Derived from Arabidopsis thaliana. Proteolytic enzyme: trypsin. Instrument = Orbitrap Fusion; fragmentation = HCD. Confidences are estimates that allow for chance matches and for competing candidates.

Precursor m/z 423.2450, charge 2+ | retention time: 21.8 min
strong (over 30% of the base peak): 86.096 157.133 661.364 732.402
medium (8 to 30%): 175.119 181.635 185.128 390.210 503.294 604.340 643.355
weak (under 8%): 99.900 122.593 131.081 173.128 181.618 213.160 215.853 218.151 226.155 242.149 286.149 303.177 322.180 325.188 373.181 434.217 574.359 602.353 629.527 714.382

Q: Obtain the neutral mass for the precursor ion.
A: 844.475 Da, i.e. (m/z − 1.00728) × 2.

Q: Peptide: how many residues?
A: 9 residues in total.

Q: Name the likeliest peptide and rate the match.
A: {"LAGTISGAR": "very strong, 99%"}

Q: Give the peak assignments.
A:
175.12,y1
303.18,y3
390.21,y4
503.29,y5
604.34,y6
661.36,y7
732.40,y8
185.13,b2
242.15,b3
286.15,y3-NH3
373.18,y4-NH3
643.36,y7-H2O
322.18,y7-H2O 2+
714.38,y8-H2O
325.19,b4-H2O
157.13,a2
86.10,Imm-L/I

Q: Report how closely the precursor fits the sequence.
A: m/z (calc) = 423.2456; error = -1.4 ppm.

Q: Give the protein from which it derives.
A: UDP-glycosyltransferase 75D1 (UGT75D1, O23406), residues 35 to 43 (not unique: other genes encoding it, 2).

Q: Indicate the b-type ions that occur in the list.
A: b2 and b3.